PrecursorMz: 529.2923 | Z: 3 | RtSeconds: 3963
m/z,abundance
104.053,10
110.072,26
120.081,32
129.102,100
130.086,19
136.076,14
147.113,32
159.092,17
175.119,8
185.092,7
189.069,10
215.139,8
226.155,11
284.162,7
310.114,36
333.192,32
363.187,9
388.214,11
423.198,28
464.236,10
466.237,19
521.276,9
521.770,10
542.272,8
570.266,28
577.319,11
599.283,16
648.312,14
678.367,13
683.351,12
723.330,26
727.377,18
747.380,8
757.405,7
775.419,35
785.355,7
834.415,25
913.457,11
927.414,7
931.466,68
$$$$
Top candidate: DGHLFIKPTLTSEK (0.99)
Modifications: none
Formula: C72H116N18O22
Monoisotopic mass: 1584.8512 Da
Precursor error: +2.5 ppm
Matched intensity: 54%
Backbone bonds with an ion: 10 of 13
Order not shown by the fragments: D1-H3, S12-E13
Assigned peaks:
imm(H): 110.072
imm(F): 120.081
y1-H2O: 129.102
y1-NH3: 130.086
y1: 147.113
b3: 310.114
y3: 363.187
y7 2+: 388.214
b4: 423.198
y4: 464.236
a5: 542.272
b5: 570.266
y5: 577.319
y6: 678.367
b6: 683.351
y7-H2O: 757.405
y7: 775.419

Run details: Sample origin: Dreissena rostriformis bugensis. Conditions of this sample: material: digestive gland. Peptides were produced with trypsin as the protease. Analysis was carried out on Q Exactive HF-X.